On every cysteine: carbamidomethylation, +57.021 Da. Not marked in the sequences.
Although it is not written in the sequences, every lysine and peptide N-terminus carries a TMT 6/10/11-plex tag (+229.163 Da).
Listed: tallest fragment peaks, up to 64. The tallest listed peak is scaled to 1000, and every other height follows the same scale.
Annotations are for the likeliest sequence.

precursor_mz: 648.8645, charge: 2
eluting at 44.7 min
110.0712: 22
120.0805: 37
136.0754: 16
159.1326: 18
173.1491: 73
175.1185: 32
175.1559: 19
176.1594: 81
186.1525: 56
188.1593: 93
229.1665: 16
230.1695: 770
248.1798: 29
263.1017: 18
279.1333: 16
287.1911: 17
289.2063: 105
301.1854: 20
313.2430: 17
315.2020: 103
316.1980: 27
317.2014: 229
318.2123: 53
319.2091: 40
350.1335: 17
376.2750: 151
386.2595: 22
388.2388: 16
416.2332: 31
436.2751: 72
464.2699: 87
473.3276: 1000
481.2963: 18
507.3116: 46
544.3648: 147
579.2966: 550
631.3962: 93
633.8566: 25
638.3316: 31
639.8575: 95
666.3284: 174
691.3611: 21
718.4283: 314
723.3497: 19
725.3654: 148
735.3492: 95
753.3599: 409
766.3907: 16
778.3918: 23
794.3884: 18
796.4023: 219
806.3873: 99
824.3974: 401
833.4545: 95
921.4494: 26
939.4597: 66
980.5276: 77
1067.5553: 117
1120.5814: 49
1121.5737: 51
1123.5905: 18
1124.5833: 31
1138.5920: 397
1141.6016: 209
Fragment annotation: 120.08 [imm(F)]; 230.17 [whole tag]; 263.10 [int(FD)]; 289.21 [a1]; 316.20 [y4++]; 317.20 [b1]; 350.13 [int(FDS)]; 376.28 [y1]; 436.28 [a2]; 464.27 [b2]; 473.33 [y2]; 544.36 [y3]; 579.30 [b3]; 631.40 [y4]; 638.33 [a4]; 639.86 [precursor-H2O++]; 666.33 [b4]; 718.43 [y5]; 725.37 [a5]; 735.35 [b5-H2O]; 753.36 [b5]; 796.40 [a6]; 806.39 [b6-H2O]; 824.40 [b6]; 833.45 [y6]; 921.45 [b7]; 980.53 [y7]
Candidate sequences:
1) SFDSSAPK	0.99
Elemental formula: C52[13C]8H95N11[15N]2O18 | Matched intensity: 74% | Bonds covered: 7 of 7 | From protein: Nopp140, isoform E (Nopp140, M9PFZ1) | Protein positions: 757-764 | Species: Drosophila melanogaster | Measured neutral mass: 1295.714 Da | Order taken from the database: none

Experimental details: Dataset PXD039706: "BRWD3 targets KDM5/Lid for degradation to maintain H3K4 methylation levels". Material from Drosophila melanogaster was analysed. Sample conditions: material: embryos; time: 18-24 h after egg laying; extract: anti-HA immunoprecipitation; mixed conditions: BRWD3-HA IP and Oregon-R control IP, 3 replicates each. Proteolysis: trypsin. Acquisition: HCD on Orbitrap Fusion.